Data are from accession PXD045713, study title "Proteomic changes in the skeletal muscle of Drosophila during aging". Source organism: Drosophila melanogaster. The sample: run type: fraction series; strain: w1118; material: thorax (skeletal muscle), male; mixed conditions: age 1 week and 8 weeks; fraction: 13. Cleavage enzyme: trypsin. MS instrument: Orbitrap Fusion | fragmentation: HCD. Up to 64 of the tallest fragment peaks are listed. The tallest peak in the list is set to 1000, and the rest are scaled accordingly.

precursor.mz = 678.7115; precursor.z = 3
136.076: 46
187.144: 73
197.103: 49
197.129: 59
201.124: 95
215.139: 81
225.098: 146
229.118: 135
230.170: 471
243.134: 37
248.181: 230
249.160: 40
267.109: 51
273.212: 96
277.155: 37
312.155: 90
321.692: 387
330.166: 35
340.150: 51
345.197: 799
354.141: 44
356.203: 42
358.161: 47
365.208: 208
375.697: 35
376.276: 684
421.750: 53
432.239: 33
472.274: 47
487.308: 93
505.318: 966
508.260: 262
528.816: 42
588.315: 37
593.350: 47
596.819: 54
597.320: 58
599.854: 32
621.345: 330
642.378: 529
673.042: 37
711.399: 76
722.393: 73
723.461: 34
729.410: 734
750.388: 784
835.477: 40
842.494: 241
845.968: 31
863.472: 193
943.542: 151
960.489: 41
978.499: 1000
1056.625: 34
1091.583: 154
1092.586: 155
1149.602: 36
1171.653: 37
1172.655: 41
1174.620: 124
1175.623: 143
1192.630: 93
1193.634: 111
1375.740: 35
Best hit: (+229.16)-DYLELDLTLSHEK(+229.16)
Conf.: secure
Lower-ranked matches: none
Mods: a TMT 6/10/11-plex tag on the N-terminus and a TMT 6/10/11-plex tag on K13 | Calculated mass: 2033.1087 Da | Intensity explained: 93% | Backbone bonds with an ion: 12 of 12 | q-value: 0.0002 | Precursor neutral mass: 2033.113 Da | Residues the ladder does not order: none
Ion assignments:
978.499 b6
505.318 y2
345.197 b1
750.388 b4
729.410 y4
376.276 y1
642.378 y3
230.170 cleaved tag
321.692 y3(2+)
621.345 b3
508.260 b2
842.494 y5
365.208 y4(2+)
863.472 b5
1092.586 b7 13C
1091.583 b7
943.542 y6
225.098 SH internal
1175.623 b8-18 13C
229.118 LD internal
1174.620 b8-18
1193.634 b8 13C
201.124 LS internal
1192.630 b8
487.308 y2-18
312.155 DLT-18 internal
215.139 LT internal
711.399 y4-18
187.144 LT-28 internal
722.393 a4
197.129 LT-18 internal
421.750 y5(2+)
267.109 HE internal
340.150 ELD-18 internal
197.103 SH-28 internal
593.350 a3
472.274 y6(2+)
358.161 ELD internal
136.076 imm(Y)
354.141 SHE internal
528.816 y7(2+)
356.203 y4-18(2+)
1172.655 y8 13C
960.489 b6-18
249.160 YL-28 internal
835.477 a5
277.155 YL internal
1171.653 y8
243.134 LE internal
330.166 DLT internal
1056.625 y7